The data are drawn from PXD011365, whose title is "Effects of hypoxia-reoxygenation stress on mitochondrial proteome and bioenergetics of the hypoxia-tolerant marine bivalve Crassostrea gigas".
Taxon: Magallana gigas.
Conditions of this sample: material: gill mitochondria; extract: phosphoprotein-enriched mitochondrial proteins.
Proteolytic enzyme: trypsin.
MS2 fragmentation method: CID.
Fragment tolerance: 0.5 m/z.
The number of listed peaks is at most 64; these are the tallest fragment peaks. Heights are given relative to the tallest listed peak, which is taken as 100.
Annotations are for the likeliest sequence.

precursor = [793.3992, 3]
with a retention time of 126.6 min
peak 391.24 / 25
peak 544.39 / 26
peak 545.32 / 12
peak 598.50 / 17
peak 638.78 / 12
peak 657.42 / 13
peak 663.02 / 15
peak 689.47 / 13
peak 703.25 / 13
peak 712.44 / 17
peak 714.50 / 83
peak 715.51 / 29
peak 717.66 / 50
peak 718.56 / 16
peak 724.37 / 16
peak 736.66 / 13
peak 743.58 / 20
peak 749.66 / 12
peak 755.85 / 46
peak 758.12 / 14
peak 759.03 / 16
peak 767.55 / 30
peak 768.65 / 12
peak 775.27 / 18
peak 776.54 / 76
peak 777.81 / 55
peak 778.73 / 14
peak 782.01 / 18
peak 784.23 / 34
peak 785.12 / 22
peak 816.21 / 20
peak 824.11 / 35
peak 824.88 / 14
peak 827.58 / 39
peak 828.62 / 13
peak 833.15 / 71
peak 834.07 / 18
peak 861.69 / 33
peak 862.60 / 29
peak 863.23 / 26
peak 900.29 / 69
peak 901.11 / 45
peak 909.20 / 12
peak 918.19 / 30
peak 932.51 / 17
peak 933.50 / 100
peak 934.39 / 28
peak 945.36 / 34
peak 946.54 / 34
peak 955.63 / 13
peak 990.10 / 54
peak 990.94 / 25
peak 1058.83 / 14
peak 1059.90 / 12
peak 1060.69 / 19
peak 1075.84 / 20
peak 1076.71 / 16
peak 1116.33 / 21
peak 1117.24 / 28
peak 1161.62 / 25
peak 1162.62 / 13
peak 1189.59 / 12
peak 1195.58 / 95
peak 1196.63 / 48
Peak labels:
y5	544.39
y5 13C	545.32
b12++	638.78
y6	657.42
b13++	712.44
y7	714.50
y7 13C	715.51
y13++	717.66
b14-H2O++	767.55
b14++	776.54
b15-H2O++	824.11
y8	827.58
y8 13C	828.62
b15++	833.15
b16++	861.69
b17++	918.19
b9	945.36
b18++	946.54
y9	955.63
y20++	1058.83
y21++	1116.33
b11 or y11	1189.59
Interpretation: FDSSADHGQPFSFQLGIGQVIK
Assignment confidence: 0.99
PTMs: none | Calculated monoisotopic mass: 2377.1703 Da | Share of listed intensity explained: 38% | Cleavages seen: 10 of 21 | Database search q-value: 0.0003 | Order taken from the database: S3-Q9, P10-S12, Q19-K22